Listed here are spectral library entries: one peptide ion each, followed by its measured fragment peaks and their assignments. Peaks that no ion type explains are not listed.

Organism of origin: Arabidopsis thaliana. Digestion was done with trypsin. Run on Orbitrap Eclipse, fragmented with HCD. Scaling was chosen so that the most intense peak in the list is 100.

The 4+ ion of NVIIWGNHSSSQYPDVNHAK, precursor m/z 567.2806
[110.071, 8] "immonium H"
[129.102, 3] "y1-H2O"
[136.075, 55] "immonium Y"
[159.091, 11] "immonium W"
[186.123, 100] "a2"
[199.180, 30] "internal II-CO"
[213.086, 5] "internal PD"
[214.118, 39] "b2"
[218.149, 5] "y2"
[227.174, 7] "internal II"
[284.664, 5] "y5(2+)"
[327.202, 10] "b3"
[355.206, 8] "y3"
[390.703, 27] "y7(2+)"
[469.253, 12] "y4"
[563.259, 11] "internal PDVNH"
[634.296, 10] "internal PDVNHA"
[683.344, 17] "y6"
[762.394, 6] "y7-H2O"
[763.372, 7] "y7-NH3"
[780.398, 86] "y7"
[812.365, 6] "y15-NH3(2+)"
[913.913, 24] "y16(2+)"
[943.461, 13] "y8"
[1245.580, 6] "y11"
Conf.: 99%